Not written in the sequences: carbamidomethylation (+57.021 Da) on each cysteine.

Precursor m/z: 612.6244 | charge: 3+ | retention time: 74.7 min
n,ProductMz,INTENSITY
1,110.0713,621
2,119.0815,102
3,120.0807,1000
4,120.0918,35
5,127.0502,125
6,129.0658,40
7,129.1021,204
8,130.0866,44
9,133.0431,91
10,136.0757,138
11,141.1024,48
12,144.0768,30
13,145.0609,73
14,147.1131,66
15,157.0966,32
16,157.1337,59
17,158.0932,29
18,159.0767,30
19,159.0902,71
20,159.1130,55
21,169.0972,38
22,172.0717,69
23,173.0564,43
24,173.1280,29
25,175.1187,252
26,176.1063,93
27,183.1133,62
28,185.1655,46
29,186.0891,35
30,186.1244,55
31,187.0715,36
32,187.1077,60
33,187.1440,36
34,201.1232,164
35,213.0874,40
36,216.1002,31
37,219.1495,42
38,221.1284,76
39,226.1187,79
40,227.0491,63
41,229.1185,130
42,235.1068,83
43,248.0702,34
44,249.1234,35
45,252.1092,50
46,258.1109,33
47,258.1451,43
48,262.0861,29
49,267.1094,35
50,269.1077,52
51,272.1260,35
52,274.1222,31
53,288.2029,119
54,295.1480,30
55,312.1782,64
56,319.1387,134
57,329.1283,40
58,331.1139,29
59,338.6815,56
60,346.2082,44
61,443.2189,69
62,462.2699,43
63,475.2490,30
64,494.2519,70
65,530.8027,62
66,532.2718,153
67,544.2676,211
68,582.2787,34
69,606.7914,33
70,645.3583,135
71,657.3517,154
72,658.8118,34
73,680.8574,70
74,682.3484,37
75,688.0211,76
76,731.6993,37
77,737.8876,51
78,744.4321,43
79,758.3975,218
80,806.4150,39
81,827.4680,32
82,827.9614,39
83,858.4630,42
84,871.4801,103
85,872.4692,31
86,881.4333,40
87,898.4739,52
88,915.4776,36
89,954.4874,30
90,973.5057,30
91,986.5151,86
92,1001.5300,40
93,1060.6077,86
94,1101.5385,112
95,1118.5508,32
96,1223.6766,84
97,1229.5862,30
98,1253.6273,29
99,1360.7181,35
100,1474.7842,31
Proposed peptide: IDFSGSQDN(+0.98)LTITMHR, 98%
Modifications: deamidation on N9 | Molecular formula: C77H122N22O28S | Mass error: -0.3 ppm | Intensity explained: 47% | Backbone bonds with an ion: 12 of 15 | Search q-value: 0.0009 | Organism: Homo sapiens | Observed mass: 1834.851 Da | Order taken from the database: I1-D2, F3-G5
What each peak is: 175.1187 is y1, 312.1782 is y2, 443.2189 is y3, 544.2676 is y4, 657.3517 is y5, 758.3975 is y6, 871.4801 is y7, 986.5151 is y8, 1101.5385 is y9, 1229.5862 is y10, 658.8118 is y11++, 229.1185 is b2, 158.0932 is y1-NH3, 295.1480 is y2-NH3, 606.7914 is y10-NH3++, 201.1232 is a2, 127.0502 is int. SG-H2O, 145.0609 is int. SG, 216.1002 is int. SQ, 235.1068 is int. FS, 269.1077 is int. MH, 110.0713 is imm. H, 120.0807 is imm. F

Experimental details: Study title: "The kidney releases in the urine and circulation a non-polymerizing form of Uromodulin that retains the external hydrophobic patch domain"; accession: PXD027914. The material is from Homo sapiens. Sample details: material: urine; method: Orbitrap Exploris 480, FAIMS 3 compensation voltages, 180 min gradient. The proteins underwent trypsin digestion. How were the ions fragmented? By HCD.